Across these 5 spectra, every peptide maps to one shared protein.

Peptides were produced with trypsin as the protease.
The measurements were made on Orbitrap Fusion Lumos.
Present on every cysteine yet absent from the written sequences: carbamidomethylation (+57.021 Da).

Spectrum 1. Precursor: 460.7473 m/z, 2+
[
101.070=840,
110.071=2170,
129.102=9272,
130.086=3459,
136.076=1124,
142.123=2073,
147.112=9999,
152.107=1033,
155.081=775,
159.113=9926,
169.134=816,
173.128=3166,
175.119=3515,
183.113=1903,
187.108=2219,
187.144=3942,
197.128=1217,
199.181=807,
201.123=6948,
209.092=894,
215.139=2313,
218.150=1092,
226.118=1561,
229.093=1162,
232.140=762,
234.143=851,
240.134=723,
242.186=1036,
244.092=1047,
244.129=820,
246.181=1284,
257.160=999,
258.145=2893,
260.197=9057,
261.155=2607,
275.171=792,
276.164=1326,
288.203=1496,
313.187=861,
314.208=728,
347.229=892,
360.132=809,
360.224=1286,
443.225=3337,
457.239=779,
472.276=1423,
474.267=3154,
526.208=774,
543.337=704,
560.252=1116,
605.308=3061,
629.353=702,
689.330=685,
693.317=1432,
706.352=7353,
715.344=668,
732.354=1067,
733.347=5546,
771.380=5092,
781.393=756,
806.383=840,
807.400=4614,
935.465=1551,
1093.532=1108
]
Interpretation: LTTMNNVK, 99%
Annotation: y1 (147.11); y2 (246.18); y3 (360.22); y4 (474.27); y5 (605.31); y6 (706.35); y7 (807.40); b2 (215.14); y1-H2O (129.10); y1-NH3 (130.09); y4-NH3 (457.24); y6-NH3 (689.33); b2-H2O (197.13); a2 (187.14); internal MNN (360.13)

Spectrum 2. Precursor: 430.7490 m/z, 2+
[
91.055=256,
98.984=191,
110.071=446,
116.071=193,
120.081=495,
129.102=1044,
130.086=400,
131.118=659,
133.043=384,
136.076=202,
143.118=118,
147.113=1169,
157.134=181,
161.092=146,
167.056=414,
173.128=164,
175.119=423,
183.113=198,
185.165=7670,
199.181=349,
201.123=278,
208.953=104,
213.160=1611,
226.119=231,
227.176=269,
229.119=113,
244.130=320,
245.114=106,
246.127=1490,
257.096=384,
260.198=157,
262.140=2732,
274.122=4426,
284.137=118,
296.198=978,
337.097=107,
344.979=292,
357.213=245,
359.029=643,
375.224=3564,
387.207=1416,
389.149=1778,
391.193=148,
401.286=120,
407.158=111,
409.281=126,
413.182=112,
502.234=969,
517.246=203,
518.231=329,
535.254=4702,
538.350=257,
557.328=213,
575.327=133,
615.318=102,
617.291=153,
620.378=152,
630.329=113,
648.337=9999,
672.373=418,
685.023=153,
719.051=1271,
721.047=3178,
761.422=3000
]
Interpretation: VILCLDK, 99%
Annotation: y1 (147.11); y2 (262.14); y3 (375.22); y4 (535.25); y5 (648.34); y6 (761.42); b2 (213.16); y1-H2O (129.10); y1-NH3 (130.09); y2-H2O (244.13); y2-NH3 (245.11); y3-H2O (357.21); y4-H2O (517.25); y4-NH3 (518.23); y5-H2O (630.33); a2 (185.17); internal IL-CO (199.18); internal LD-CO (201.12); internal IL (227.18); internal LD (229.12); internal LC-CO (246.13); internal LC (274.12); internal ILC (387.21); internal CLD (389.15); internal LCLD (502.23); C(cam) immonium (133.04)

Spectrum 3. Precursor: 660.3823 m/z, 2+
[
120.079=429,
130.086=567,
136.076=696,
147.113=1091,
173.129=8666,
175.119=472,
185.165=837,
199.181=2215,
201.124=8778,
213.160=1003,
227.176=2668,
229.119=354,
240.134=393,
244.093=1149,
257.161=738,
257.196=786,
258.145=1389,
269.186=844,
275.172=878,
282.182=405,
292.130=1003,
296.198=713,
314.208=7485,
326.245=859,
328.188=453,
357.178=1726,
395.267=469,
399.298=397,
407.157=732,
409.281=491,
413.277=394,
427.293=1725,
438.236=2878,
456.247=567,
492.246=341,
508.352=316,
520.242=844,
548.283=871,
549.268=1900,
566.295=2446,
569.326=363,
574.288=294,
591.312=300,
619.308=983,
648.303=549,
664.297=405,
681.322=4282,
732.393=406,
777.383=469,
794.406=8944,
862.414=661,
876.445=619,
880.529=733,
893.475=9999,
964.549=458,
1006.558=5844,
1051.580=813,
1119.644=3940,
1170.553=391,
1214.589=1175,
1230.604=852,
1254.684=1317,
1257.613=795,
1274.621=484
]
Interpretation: SILLVLDQYQK, 99%
Annotation: y1 (147.11); y2 (275.17); y3 (438.24); y4 (566.30); y5 (681.32); y6 (794.41); y7 (893.48); y8 (1006.56); y9 (1119.64); b2 (201.12); b3 (314.21); b4 (427.29); y1-NH3 (130.09); y2-H2O (257.16); y2-NH3 (258.15); y4-H2O (548.28); y4-NH3 (549.27); y5-NH3 (664.30); y6-NH3 (777.38); y7-NH3 (876.45); b3-H2O (296.20); b4-H2O (409.28); b5-H2O (508.35); a2 (173.13); a4 (399.30); internal LV-CO (185.17); internal IL-CO (199.18); internal LV (213.16); internal IL (227.18); internal LD (229.12); internal DQ (244.09); internal QY (292.13); internal LLV (326.25); internal VLD (328.19); internal LDQ (357.18); internal DQY (407.16); internal VLDQ (456.25); internal LDQY (520.24); Y immonium (136.08)

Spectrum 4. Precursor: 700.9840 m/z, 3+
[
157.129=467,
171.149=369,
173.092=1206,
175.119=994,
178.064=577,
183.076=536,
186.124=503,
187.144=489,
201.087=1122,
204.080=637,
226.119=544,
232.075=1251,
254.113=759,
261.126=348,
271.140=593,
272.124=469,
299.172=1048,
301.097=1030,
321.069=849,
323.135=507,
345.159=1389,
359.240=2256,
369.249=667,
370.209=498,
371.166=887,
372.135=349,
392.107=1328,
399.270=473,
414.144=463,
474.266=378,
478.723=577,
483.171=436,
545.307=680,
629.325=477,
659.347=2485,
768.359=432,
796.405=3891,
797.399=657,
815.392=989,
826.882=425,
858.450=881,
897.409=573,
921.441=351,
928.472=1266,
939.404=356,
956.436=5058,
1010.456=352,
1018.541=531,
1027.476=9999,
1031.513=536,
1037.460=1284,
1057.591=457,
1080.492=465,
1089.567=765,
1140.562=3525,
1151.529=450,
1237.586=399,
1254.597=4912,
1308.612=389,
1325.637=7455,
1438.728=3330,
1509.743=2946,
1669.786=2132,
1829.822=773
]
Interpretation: EAACCALANIACHNADLAR, 99%
Annotation: y1 (175.12); y3 (359.24); y4 (474.27); y5 (545.31); y6 (659.35); y7 (796.41); y8 (956.44); y8²⁺ (478.72); y9 (1027.48); y10 (1140.56); y11 (1254.60); y12 (1325.64); y13 (1438.73); y14 (1509.74); y15 (1669.79); y16 (1829.82); b2 (201.09); b3 (272.12); y8-NH3 (939.40); y9-NH3 (1010.46); y11-NH3 (1237.59); y12-NH3 (1308.61); y15-NH3²⁺ (826.88); b2-H2O (183.08); b3-H2O (254.11); b4-H2O (414.14); a2 (173.09); internal AC-CO (204.08); internal AC (232.08); internal LAN (299.17); internal CC (321.07); internal CAL (345.16); internal ALAN (370.21); internal ACC (392.11)

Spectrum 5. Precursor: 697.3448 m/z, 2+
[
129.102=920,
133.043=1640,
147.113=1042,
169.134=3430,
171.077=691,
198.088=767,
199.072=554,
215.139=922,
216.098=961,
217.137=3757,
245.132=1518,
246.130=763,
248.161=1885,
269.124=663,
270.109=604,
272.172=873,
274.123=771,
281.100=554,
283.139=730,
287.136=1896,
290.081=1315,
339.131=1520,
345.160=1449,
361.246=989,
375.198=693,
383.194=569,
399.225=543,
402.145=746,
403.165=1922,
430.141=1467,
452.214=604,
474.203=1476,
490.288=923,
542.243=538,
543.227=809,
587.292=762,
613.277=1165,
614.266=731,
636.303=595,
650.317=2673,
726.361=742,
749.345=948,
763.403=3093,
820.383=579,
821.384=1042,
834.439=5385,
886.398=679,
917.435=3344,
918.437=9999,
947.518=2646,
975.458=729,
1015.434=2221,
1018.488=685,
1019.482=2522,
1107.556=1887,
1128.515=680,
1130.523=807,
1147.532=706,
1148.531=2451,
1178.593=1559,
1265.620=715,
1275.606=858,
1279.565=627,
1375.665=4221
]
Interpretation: QSACLALCEITK, 99%
Annotation: y1 (147.11); y2 (248.16); y3 (361.25); y4 (490.29); y5 (650.32); y6 (763.40); y7 (834.44); y8 (947.52); y9 (1107.56); y10 (1178.59); y11 (1265.62); b2 (216.10); b3 (287.14); y1-H2O (129.10); b2-H2O (198.09); b2-NH3 (199.07); b3-H2O (269.12); b3-NH3 (270.11); b4-NH3 (430.14); b5-H2O (542.24); b5-NH3 (543.23); b6-H2O (613.28); b6-NH3 (614.27); b7-H2O (726.36); b8-H2O (886.40); b9-H2O (1015.43); b10-H2O (1128.52); internal ACL (345.16); internal LCE (403.17); internal ALCE (474.20); C(cam) immonium (133.04)
Looks chimeric with: LMETPANMMTPR (2+), giving b2 (245.13); y2 (272.17); y6 (749.35); y7 (820.38); y8 (917.44); y9 (1018.49); y10 (1147.53)

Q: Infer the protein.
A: Sperm-associated antigen 6 (g.19714, A0A1B6F7E2, Cuerna arida).

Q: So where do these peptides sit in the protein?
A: SILLVLDQYQK (5-15), VILCLDK (88-94), EAACCALANIACHNADLAR (143-161), QSACLALCEITK (185-196), LTTMNNVK (217-224).

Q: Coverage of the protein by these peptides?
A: Sequence coverage is 11% (57 of 530 residues).